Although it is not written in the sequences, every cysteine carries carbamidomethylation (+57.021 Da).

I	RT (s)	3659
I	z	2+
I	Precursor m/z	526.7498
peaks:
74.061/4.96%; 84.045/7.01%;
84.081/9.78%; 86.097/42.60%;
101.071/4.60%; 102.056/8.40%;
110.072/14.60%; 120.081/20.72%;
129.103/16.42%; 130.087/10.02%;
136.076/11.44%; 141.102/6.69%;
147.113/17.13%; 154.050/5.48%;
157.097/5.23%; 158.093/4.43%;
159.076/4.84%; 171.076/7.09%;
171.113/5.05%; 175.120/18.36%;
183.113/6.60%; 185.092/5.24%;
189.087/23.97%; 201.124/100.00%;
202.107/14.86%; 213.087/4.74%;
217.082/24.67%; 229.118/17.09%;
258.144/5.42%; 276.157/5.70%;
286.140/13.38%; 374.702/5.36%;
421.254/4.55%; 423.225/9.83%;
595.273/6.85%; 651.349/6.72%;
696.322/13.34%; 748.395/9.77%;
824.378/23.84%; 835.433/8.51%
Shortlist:
- DLGATGDFEK | 99%
Formula: C45H69N11O18
Bonds covered: 7 of 9
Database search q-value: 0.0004
Observed mass: 1051.485 Da
Residues the ladder does not order: D1-L2, G6-D7
Labelled peaks: 147.11 (y1), 276.16 (y2), 423.23 (y3), 595.27 (y5), 696.32 (y6), 824.38 (y8), 229.12 (b2), 286.14 (b3), 129.10 (y1-18), 130.09 (y1-17), 201.12 (a2), 258.14 (a3), 159.08 (int. TG), 171.11 (int. LG), 74.06 (imm. T), 84.05 (imm. E-18), 84.08 (imm. K-17), 86.10 (imm. L/I), 102.06 (imm. E), 120.08 (imm. F)

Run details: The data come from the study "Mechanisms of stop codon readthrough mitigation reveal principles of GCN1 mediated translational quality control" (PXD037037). The study's record names Caenorhabditis elegans and Homo sapiens. Proteolysis: trypsin. Fragmentation was carried out by HCD, with Q Exactive HF as the instrument.